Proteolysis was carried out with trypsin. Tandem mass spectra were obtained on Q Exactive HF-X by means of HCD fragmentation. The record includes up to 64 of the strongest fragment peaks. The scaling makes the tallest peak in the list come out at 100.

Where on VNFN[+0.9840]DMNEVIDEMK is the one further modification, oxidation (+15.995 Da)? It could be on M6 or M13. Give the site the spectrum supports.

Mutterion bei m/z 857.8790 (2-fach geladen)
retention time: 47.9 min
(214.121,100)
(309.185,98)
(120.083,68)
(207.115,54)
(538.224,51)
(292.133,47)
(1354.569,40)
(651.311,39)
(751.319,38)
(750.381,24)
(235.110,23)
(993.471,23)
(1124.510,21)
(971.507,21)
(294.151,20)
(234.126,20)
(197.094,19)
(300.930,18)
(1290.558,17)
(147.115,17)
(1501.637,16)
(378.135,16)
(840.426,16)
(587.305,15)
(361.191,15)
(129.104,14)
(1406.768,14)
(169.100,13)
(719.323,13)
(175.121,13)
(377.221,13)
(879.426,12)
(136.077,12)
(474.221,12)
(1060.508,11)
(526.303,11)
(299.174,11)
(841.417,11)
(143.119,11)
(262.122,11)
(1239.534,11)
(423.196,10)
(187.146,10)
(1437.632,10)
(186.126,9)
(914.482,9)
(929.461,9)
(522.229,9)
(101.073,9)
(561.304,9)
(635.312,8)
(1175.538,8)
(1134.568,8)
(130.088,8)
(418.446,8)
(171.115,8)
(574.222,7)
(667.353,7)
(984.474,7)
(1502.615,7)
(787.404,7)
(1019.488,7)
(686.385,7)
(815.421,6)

y4+ at 538.224, y5+ at 651.311 and y6+ at 750.381 can be matched with the modification on M13, but not with it on M6. site: M13 | peptide: VNFN[+0.9840]DMNEVIDEM[+15.9949]K.

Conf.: 0.99
What each peak is:
147.12 → y1+
294.15 → y2+
423.20 → y3+
538.22 → y4+
651.31 → y5+
750.38 → y6+
879.43 → y7+
993.47 → y8+
1124.51 → y9+
1239.53 → y10+
1354.57 → y11+
1501.64 → y12+
751.32 → y12++
214.12 → b2+
361.19 → b3+
129.10 → y1-H2O+
130.09 → y1-NH3+
474.22 → y4-CH4SO+
815.42 → y7-CH4SO+
1060.51 → y9-CH4SO+
1175.54 → y10-CH4SO+
1437.63 → y12-CH4SO+
719.32 → y12-CH4SO++
197.09 → b2-NH3+
574.22 → b5-NH3+
186.13 → a2+
234.13 → internal NF-CO
262.12 → internal NF
378.14 → internal FN[+0.9840]D
120.08 → imm(F)